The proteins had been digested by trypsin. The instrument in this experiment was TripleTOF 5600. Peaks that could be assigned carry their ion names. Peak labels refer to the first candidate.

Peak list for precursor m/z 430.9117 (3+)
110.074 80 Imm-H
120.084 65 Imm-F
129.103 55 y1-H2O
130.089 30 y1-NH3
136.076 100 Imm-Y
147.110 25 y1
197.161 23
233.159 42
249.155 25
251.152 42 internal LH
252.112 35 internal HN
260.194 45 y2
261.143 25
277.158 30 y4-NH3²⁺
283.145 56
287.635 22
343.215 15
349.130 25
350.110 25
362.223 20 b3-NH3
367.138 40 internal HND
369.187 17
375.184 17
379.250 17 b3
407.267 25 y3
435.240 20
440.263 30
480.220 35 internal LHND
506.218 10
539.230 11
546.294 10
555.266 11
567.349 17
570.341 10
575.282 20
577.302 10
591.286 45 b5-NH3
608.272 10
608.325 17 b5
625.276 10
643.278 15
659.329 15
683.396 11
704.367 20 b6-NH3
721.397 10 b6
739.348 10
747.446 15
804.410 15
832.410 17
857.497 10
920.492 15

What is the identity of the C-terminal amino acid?
K, that is, lysine.

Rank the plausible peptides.
KLHNDLYFIK 99%

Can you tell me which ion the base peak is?
The ion observed at m/z 136.076 is Imm-Y. It represents the immonium ion of tyrosine.

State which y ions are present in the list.
y1, y2 and y3.

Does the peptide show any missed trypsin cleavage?
Missed after K1; count 1.

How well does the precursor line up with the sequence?
The calculated m/z is 430.9117, so the error is 0.0 ppm.